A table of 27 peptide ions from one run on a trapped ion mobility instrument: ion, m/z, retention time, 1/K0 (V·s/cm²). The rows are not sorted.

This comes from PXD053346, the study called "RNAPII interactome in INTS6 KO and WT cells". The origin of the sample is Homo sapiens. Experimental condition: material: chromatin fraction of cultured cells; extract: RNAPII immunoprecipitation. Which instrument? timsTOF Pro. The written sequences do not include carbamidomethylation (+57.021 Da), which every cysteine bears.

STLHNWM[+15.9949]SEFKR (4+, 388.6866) RT 16.9 min; 1/K0 = 0.701
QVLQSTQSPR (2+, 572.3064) RT 9.3 min; 1/K0 = 0.893
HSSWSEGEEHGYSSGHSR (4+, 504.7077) RT 7.7 min; 1/K0 = 0.784
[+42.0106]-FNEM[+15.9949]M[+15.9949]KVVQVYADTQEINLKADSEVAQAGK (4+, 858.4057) RT 25.9 min; 1/K0 = 1.062
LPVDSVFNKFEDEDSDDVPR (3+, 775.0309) RT 31.1 min; 1/K0 = 0.971
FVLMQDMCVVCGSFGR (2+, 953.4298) RT 38.3 min; 1/K0 = 1.109
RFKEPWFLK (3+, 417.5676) RT 24.2 min; 1/K0 = 0.706
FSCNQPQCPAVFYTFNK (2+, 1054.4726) RT 30.0 min; 1/K0 = 1.156
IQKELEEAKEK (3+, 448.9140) RT 7.1 min; 1/K0 = 0.739
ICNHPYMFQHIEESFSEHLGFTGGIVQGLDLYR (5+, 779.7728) RT 42.0 min; 1/K0 = 0.939
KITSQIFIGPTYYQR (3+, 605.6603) RT 25.8 min; 1/K0 = 0.797
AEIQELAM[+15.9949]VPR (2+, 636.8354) RT 23.8 min; 1/K0 = 0.930
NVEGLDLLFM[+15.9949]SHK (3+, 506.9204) RT 32.4 min; 1/K0 = 0.786
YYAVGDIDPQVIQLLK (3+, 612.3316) RT 41.6 min; 1/K0 = 0.871
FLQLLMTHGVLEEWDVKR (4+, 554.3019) RT 36.8 min; 1/K0 = 0.829
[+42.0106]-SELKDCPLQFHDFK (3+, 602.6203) RT 26.7 min; 1/K0 = 0.855
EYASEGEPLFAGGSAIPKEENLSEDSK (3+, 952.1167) RT 26.9 min; 1/K0 = 1.008
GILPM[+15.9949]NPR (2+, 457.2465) RT 16.5 min; 1/K0 = 0.800
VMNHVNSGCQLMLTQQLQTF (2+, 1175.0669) RT 34.1 min; 1/K0 = 1.230
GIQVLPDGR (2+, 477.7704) RT 19.5 min; 1/K0 = 0.795
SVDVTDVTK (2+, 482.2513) RT 14.2 min; 1/K0 = 0.794
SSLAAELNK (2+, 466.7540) RT 15.7 min; 1/K0 = 0.776
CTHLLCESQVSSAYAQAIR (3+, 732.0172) RT 24.3 min; 1/K0 = 0.983
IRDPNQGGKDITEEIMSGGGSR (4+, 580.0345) RT 21.1 min; 1/K0 = 0.855
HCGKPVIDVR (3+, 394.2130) RT 9.2 min; 1/K0 = 0.763
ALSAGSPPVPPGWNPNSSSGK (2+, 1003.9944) RT 24.9 min; 1/K0 = 1.121
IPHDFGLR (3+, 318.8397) RT 18.2 min; 1/K0 = 0.681